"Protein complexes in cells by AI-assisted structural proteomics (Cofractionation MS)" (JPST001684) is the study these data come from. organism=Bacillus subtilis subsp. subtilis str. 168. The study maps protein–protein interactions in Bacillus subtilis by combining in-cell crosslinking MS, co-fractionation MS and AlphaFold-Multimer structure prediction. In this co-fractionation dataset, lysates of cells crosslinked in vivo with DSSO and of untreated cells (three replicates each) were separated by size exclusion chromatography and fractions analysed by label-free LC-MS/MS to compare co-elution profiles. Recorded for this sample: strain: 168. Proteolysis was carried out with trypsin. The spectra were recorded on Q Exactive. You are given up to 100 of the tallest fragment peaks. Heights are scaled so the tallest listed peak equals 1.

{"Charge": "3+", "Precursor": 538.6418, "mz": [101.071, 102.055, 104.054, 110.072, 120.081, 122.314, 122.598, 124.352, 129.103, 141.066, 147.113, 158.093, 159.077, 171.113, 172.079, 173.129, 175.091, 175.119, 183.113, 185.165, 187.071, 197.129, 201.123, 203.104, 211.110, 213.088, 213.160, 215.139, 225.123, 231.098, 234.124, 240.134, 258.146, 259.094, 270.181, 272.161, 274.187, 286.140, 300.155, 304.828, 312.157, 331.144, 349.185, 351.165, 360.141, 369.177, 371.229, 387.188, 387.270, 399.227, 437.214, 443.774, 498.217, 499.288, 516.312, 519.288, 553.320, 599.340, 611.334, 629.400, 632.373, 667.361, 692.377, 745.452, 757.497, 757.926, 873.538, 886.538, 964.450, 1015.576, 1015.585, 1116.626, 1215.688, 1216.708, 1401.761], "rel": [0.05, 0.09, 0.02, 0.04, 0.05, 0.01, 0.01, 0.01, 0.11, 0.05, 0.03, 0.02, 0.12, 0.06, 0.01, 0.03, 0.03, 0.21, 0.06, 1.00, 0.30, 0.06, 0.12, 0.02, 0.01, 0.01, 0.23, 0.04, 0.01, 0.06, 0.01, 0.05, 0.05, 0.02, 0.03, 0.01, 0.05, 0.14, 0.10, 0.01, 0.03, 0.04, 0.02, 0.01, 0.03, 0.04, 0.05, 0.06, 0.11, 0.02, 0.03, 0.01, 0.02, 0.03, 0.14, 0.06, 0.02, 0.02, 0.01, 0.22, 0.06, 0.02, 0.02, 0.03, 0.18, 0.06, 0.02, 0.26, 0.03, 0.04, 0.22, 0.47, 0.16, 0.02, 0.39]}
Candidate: VLGEVTEEKLEIVR
Probability correct: 0.99
Could also be: -
Monoisotopic mass: 1612.9036 Da
Intensity explained: 80%
Cleavages seen: 13 of 13
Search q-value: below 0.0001
Precursor neutral mass: 1612.904 Da
Peak assignments: 175.119 = y1; 274.187 = y2; 387.270 = y3; 516.312 = y4; 629.400 = y5; 757.497 = y6; 886.538 = y7; 443.774 = y7++; 1015.576 = y8; 1116.626 = y9; 1215.688 = y10; 1401.761 = y12; 757.926 = y13++; 213.160 = b2; 270.181 = b3; 399.227 = b4; 599.340 = b6; 158.093 = y1-NH3; 499.288 = y4-NH3; 692.377 = y12-H2O++; 185.165 = a2; 371.229 = a4; 159.077 = int(GE-CO); 171.113 = int(LG); 173.129 = int(VT-CO); 183.113 = int(VT-H2O); 187.071 = int(GE); 201.123 = int(VT); 203.104 = int(TE-CO); 213.088 = int(TE-H2O); 231.098 = int(TE); 240.134 = int(EK-H2O); 258.146 = int(EK); 259.094 = int(EE); 286.140 = int(GEV); 300.155 = int(LGE); 360.141 = int(TEE); 369.177 = int(EEK-H2O); 387.188 = int(EEK); 102.055 = E immonium